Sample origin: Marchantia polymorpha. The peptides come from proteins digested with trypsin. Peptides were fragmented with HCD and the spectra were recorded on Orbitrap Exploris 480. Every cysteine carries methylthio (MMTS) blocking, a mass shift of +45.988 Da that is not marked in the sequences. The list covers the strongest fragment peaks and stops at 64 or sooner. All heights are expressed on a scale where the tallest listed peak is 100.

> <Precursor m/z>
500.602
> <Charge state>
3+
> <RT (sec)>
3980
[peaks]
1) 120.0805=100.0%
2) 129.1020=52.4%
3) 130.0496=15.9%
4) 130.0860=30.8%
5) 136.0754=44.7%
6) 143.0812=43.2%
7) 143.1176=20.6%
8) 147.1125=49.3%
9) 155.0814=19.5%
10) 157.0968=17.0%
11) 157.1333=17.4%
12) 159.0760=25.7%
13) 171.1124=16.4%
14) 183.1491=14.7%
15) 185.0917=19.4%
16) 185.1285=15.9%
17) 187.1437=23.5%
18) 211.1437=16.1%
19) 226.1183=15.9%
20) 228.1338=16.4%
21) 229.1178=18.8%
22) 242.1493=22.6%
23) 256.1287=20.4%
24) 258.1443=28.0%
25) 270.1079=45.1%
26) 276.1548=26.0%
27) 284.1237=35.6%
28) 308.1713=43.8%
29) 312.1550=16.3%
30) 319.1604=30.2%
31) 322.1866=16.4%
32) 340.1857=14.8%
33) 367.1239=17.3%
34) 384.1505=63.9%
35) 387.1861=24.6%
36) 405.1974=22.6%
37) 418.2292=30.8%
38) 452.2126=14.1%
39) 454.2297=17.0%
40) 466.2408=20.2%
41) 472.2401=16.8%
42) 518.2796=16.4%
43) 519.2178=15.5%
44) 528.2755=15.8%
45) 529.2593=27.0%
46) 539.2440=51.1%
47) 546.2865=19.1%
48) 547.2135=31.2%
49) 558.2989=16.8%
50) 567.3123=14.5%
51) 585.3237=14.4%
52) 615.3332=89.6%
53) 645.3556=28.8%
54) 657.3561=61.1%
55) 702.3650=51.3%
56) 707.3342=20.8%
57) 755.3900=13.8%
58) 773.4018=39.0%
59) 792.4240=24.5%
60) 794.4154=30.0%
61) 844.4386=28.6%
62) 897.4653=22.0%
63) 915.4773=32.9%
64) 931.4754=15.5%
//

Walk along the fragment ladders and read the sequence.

The precursor sits at m/z 500.602 with charge 3+, so the neutral mass is 1498.784 Da.

The y ladder begins at 19.018 (water plus a proton) and is read from the C-terminus:
y1 147.1125: +128.0947 = K
y2 276.1548: +129.0423 = E
y3 405.1974: +129.0426 = E
y4 518.2796: +113.0822 = L/I
y5 615.3332: +97.0536 = P
y6 702.3650: +87.0318 = S
y7 773.4018: +71.0368 = A
y8 844.4386: +71.0368 = A
y9 915.4773: +71.0387 = A
Last y ion to whole peptide (MH+): 584.31 = a gap (residues unknown)

Here is the b series, read from the N-terminus and starting from a proton (1.007):
b2 143.0812: +142.0739 = perhaps A + A
b3 242.1493: +99.0681 = V
b5 472.2401: +230.0908 = a gap that fits E + T, or M + V (order open)
b6 585.3237: +113.0836 = L/I

The steps fix <142.0739>V<230.0908>LAAASPLEEK, where a mass stands for residues that they leave open. Mass does not tell L from I, so L stands for either.

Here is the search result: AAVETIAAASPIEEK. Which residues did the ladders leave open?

AA accounts for the 142.0739 gap (calc. 142.074).
ET accounts for the 230.0908 gap (calc. 230.090).
Peptide mass: 1498.788 Da (calculated).

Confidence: 99%
Fragment assignments: 129.1020 = y1-H2O; 130.0860 = y1-NH3; 143.0812 = b2; 147.1125 = y1; 242.1493 = b3; 256.1287 = internal ASP; 258.1443 = y2-H2O; 276.1548 = y2; 308.1713 = y5^2; 340.1857 = internal PIE; 387.1861 = y3-H2O; 405.1974 = y3; 454.2297 = b5-H2O; 472.2401 = b5; 518.2796 = y4; 567.3123 = b6-H2O; 585.3237 = b6; 615.3332 = y5; 702.3650 = y6; 755.3900 = y7-H2O; 773.4018 = y7; 844.4386 = y8; 897.4653 = y9-H2O; 915.4773 = y9